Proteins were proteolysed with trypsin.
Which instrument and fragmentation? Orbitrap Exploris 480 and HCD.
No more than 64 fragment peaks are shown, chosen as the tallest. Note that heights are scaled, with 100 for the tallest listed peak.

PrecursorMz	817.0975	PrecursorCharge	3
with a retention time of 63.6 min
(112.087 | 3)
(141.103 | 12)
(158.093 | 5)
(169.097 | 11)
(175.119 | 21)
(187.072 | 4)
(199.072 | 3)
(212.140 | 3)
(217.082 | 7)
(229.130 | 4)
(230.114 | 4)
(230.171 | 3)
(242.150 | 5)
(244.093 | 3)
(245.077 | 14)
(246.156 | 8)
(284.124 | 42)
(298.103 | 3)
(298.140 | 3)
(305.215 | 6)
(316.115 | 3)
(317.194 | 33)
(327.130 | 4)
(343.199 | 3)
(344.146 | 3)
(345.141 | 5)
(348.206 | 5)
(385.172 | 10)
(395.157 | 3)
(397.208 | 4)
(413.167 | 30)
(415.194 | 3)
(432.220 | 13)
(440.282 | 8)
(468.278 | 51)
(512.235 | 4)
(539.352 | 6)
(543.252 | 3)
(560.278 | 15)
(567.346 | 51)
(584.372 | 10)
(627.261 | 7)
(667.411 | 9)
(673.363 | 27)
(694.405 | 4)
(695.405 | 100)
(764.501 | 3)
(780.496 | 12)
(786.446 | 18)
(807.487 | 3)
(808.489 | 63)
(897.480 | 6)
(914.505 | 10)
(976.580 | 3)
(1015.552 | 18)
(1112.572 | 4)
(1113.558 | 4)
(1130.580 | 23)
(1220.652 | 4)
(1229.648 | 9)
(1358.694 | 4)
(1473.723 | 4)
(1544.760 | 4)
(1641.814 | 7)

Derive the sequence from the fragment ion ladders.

Given a precursor m/z of 817.0975 and a charge of 3+, the neutral mass equals 2448.271 Da.

In the y series, reading runs from the C-terminus and begins at water plus a proton (19.018):
y1 175.119: +156.101 = R
y2 246.156: +71.037 = A
y3 317.194: +71.038 = A
y4 432.220: +115.026 = D
y5 560.278: +128.058 = Q
y6 673.363: +113.085 = L/I
y7 786.446: +113.083 = L/I
y8 914.505: +128.059 = Q
y9 1015.552: +101.047 = T
y10 1130.580: +115.028 = D
y11 1229.648: +99.068 = V
y12 1358.694: +129.046 = E
y13 1473.723: +115.029 = D
y14 1544.760: +71.037 = A
y15 1641.814: +97.054 = P
Mass difference, last y ion to MH+: 807.46 = a gap, not read here

Starting from a proton (1.007), the b series reads from the N-terminus:
b1 468.278: +467.271 = Y with the terminal +304.21
b2 567.346: +99.068 = V
b3 695.405: +128.059 = Q
b4 808.489: +113.084 = L/I
b6 976.580: +168.091 = maybe A + P; order not shown
b8 1220.652: +244.072 = maybe D + E, or M(+15.99) + P; order not shown

The peptide matched here is (+304.21)-YVQLPADEVDTQLLQDAAR; its mass is calculated as 2448.282 Da. Note that the steps do not separate L from I.

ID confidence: 0.99
Ion assignments: 695.405: b3, 808.489: b4, 468.278: b1, 567.346: b2, 284.124: internal-PAD, 317.194: y3, 413.167: internal-PADE, 673.363: y6, 1130.580: y10, 175.119: y1, 786.446: y7, 1015.552: y9, 560.278: y5, 245.077: internal-DE, 432.220: y4, 141.103: internal-PA-CO, 780.496: a4, 169.097: internal-PA, 914.505: y8, 667.411: a3, 1229.648: y11, 246.156: y2, 440.282: a1, 1641.814: y15, 217.082: internal-DT, 627.261: internal-PADEVD, 539.352: a2, 305.215: cleaved tag, 897.480: y8-NH3, 158.093: y1-NH3, 345.141: internal-DTQ, 242.150: internal-QL, 1358.694: y12, 230.114: internal-TQ, 1544.760: y14, 512.235: internal-PADEV, 1220.652: b8, 327.130: internal-DTQ-H2O, 229.130: y2-NH3, 1113.558: y10-NH3, 1473.723: y13, 397.208: internal-LPAD, 187.072: internal-AD, 1112.572: y10-H2O, 976.580: b6, 112.087: Imm-R-NH3, 199.072: internal-DT-H2O, 343.199: internal-TQL, 344.146: internal-DEV, 316.115: internal-ADE, 543.252: y5-NH3, 298.103: internal-ADE-H2O, 244.093: internal-QD, 415.194: y4-NH3